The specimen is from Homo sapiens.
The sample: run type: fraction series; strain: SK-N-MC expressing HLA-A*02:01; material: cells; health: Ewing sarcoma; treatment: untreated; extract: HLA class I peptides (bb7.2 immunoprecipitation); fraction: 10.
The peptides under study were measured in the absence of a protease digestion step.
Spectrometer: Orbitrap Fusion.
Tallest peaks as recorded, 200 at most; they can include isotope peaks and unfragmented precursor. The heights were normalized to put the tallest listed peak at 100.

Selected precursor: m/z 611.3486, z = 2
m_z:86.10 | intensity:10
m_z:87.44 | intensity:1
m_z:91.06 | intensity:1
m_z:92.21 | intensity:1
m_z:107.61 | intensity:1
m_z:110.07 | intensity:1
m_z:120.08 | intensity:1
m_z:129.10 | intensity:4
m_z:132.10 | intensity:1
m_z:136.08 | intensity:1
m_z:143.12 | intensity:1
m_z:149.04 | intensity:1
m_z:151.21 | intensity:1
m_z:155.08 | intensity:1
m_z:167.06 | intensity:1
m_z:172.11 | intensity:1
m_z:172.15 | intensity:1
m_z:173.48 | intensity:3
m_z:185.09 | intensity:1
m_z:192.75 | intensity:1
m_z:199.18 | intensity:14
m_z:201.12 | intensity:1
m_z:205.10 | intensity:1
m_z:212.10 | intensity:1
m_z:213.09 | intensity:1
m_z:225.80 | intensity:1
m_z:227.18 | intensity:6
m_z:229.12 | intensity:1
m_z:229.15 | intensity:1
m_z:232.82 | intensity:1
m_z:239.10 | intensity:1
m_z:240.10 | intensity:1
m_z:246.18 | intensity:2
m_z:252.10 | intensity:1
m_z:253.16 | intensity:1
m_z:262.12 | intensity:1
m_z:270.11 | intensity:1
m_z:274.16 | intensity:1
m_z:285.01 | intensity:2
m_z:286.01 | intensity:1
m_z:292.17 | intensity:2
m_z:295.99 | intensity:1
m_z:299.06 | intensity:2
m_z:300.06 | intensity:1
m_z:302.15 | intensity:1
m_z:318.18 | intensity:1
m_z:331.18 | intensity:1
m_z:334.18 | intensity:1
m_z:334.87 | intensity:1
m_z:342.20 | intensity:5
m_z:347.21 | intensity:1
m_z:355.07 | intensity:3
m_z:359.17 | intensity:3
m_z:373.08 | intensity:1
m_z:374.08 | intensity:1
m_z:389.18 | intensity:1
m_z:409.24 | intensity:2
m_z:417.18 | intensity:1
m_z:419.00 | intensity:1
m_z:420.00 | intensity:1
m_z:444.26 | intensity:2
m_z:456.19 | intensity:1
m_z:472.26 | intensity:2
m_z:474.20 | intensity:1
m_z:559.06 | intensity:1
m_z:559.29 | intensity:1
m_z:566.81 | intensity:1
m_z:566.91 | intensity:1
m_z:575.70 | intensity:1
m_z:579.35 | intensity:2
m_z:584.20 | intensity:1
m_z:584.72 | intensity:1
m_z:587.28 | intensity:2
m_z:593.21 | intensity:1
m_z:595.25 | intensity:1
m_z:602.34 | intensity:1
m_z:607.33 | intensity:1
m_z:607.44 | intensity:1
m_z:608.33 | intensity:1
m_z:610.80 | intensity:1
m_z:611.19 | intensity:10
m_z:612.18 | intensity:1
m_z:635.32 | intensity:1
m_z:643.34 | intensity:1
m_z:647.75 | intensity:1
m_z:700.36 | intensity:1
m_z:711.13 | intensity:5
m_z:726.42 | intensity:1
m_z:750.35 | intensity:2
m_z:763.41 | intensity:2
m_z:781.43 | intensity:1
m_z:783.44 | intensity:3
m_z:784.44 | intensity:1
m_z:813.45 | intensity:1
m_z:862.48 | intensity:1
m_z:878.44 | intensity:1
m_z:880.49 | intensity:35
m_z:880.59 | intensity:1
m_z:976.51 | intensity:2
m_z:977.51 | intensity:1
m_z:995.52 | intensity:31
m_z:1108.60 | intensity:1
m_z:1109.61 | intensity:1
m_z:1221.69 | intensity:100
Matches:
  LIDPGFGIYKV (prob. 99%)
Elemental formula: C60H92N12O15
Cleavages seen: 9 of 10
Protein: E3 ubiquitin-protein ligase UHRF2 (UHRF2, Q96PU4)
Protein positions: 119-129
Protein's organism: Homo sapiens
Observed mass: 1220.683 Da
Ion assignments: 86.10 -> imm(L/I), 120.08 -> imm(F), 136.08 -> imm(Y), 155.08 -> int(PG), 185.09 -> int(DP-CO), 199.18 -> a2, 201.12 -> int(ID-CO), 205.10 -> int(GF), 213.09 -> int(DP), 227.18 -> b2, 229.12 -> int(ID), 229.15 -> y2-NH3, 246.18 -> y2, 262.12 -> int(GFG), 270.11 -> int(DPG), 292.17 -> int(YK), 302.15 -> int(PGF), 318.18 -> int(FGI), 334.18 -> int(GIY), 342.20 -> b3, 359.17 -> int(PGFG), 409.24 -> y3, 417.18 -> int(DPGF), 472.26 -> int(PGFGI), 579.35 -> y5, 602.34 -> parent-H2O^2, 635.32 -> int(PGFGIY), 643.34 -> b6, 700.36 -> b7, 726.42 -> y6, 783.44 -> y7, 784.44 -> y7 isotope, 813.45 -> b8, 880.49 -> y8, 976.51 -> b9, 977.51 -> b9 isotope, 995.52 -> y9, 1108.60 -> y10, 1109.61 -> y10 isotope, 1221.69 -> parent